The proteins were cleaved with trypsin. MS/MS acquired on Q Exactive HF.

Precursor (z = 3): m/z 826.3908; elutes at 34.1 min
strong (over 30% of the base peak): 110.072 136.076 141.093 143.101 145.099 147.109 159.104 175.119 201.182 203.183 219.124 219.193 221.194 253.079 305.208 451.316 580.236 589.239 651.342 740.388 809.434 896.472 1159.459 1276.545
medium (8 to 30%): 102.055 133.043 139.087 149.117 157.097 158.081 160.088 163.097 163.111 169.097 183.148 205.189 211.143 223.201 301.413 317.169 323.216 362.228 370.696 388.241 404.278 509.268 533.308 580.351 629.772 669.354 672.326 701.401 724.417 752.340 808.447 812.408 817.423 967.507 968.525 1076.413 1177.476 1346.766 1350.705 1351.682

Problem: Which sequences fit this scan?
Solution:
- [iTRAQ8plex]-GM[Oxidation]YC[Carbamidomethyl]EDTVYAAGVC[Carbamidomethyl]EK[iTRAQ8plex] | 0.99

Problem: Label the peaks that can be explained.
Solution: E immonium 102.055, C(cam) immonium 133.043, Y immonium 136.076, cleaved tag 305.208, b1 362.228, y3++ 370.696, y1 451.316, b2 509.268, y2 580.351, b3 672.326, y3 740.388, y5 896.472, y6 967.507, b6 1076.413, b7-H2O 1159.459, b7 1177.476, b8 1276.545

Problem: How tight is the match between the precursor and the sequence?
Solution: The theoretical m/z is 826.3917, which gives an error of -1.1 ppm.

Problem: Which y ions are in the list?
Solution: y1, y2, y3, y5 and y6.

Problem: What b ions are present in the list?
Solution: b1, b2, b3, b6, b7 and b8.